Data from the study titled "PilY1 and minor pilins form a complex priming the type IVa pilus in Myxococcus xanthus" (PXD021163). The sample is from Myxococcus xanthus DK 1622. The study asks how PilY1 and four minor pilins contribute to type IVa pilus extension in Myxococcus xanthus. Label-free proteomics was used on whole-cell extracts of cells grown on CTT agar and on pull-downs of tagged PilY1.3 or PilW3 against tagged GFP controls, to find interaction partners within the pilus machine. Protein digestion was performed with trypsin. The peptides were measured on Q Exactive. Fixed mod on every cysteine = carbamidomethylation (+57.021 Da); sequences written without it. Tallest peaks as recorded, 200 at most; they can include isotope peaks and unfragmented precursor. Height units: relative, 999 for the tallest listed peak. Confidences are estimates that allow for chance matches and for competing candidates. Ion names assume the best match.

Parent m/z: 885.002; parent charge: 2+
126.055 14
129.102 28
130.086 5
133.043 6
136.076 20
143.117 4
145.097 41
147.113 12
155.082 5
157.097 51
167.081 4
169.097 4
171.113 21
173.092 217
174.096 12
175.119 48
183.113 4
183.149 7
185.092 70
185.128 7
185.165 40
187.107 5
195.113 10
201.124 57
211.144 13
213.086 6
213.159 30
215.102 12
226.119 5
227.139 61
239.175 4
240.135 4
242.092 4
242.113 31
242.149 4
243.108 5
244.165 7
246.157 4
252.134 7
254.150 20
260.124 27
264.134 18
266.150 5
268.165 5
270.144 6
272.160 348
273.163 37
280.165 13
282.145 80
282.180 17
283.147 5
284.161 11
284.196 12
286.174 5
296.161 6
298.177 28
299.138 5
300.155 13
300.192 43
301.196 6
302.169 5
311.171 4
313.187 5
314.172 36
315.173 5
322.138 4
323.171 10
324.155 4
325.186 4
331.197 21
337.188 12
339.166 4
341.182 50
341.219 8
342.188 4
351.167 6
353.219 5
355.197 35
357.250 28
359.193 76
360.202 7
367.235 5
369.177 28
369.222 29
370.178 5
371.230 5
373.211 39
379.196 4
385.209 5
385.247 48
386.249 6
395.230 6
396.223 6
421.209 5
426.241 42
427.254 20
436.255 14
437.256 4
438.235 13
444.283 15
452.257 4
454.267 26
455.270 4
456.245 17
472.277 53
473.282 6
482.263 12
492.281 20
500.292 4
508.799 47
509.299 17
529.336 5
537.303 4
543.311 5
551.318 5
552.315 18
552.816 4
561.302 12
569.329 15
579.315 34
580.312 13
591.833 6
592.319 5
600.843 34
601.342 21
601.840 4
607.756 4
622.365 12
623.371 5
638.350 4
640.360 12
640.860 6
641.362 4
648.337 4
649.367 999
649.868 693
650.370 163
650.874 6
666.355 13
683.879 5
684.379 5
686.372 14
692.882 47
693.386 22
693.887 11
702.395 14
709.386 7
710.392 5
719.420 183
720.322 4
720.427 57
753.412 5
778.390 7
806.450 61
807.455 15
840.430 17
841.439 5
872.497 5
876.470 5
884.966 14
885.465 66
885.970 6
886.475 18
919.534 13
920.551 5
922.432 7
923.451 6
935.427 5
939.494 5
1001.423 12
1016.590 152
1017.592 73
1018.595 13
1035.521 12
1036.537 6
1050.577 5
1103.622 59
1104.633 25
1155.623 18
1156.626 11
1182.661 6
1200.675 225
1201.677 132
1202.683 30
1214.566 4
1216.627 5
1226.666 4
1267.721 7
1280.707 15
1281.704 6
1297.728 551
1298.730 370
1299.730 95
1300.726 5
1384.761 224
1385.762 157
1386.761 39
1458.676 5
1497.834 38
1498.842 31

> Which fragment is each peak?
175.12 → y(1) +R
369.22 → y(3) +PP
426.24 → y(4) +G
622.37 → y(6) +PV
719.42 → y(7) +P
806.45 → y(8) +S
919.53 → y(9) +L
1016.59 → y(10) +P
508.80 → y(10)++
1103.62 → y(11) +S
552.32 → y(11)++
1200.68 → y(12) +P
600.84 → y(12)++
1297.73 → y(13) +P
649.37 → y(13)++
1384.76 → y(14) +S
692.88 → y(14)++
173.09 → b(2) +TA
272.16 → b(3) +V
385.25 → b(4) +I
472.28 → b(5) +S
569.33 → b(6) +P
753.41 → b(8) +PS
1050.58 → b(11) +PLS
1497.83 → b(16)
702.40 → y(7)-NH3
543.31 → y(11)-H2O++
1182.66 → y(12)-H2O
591.83 → y(12)-H2O++
1280.71 → y(13)-NH3
640.36 → y(13)-H2O++
683.88 → y(14)-H2O++
155.08 → b(2)-H2O
254.15 → b(3)-H2O
367.24 → b(4)-H2O
454.27 → b(5)-H2O
551.32 → b(6)-H2O
145.10 → a(2)
244.17 → a(3)
357.25 → a(4)
444.28 → a(5)
129.10 → internal VG-CO
143.12 → internal AV-CO
157.10 → internal VG
167.08 → internal SP-H2O
171.11 → internal AV
183.11 → internal IS-H2O
183.15 → internal PL-CO
185.09 → internal SP
185.17 → internal VI-CO
195.11 → internal PP
201.12 → internal IS
211.14 → internal PL
213.16 → internal VI
252.13 → internal GPP
264.13 → internal SPP-H2O
280.17 → internal ISP-H2O
282.15 → internal SPP
282.18 → internal VIS-H2O
284.20 → internal AVI
298.18 → internal ISP
300.19 → internal VIS
369.18 → internal SPPS
371.23 → internal AVIS
379.20 → internal PPSP
385.21 → internal SPLS
395.23 → internal ISPP
482.26 → internal PSPLS
492.28 → internal PPSPL
579.32 → internal PPSPLS
174.10 → b(2) iso1
273.16 → b(3) iso1
283.15 → internal SPP iso1
301.20 → internal VIS iso1
370.18 → internal SPPS iso1
386.25 → b(4) iso1
455.27 → b(5)-H2O iso1
473.28 → b(5) iso1
509.30 → y(10)++ iso1
552.82 → y(11)++ iso1
601.34 → y(12)++ iso1
601.84 → y(12)++ iso2
623.37 → y(6) iso1
640.86 → y(13)-H2O++ iso1
641.36 → y(13)-H2O++ iso2
649.87 → y(13)++ iso1
650.37 → y(13)++ iso2
650.87 → y(13)++ iso3
684.38 → y(14)-H2O++ iso1
693.39 → y(14)++ iso1
693.89 → y(14)++ iso2
720.43 → y(7) iso1
807.46 → y(8) iso1
1017.59 → y(10) iso1
1018.60 → y(10) iso2
1104.63 → y(11) iso1
1201.68 → y(12) iso1
1202.68 → y(12) iso2
1281.70 → y(13)-NH3 iso1
1298.73 → y(13) iso1
1299.73 → y(13) iso2
1300.73 → y(13) iso3
1385.76 → y(14) iso1
1386.76 → y(14) iso2
1498.84 → b(16) iso1

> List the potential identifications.
TAVISPPSPLSPPVGPPR
Reliability: high, 99%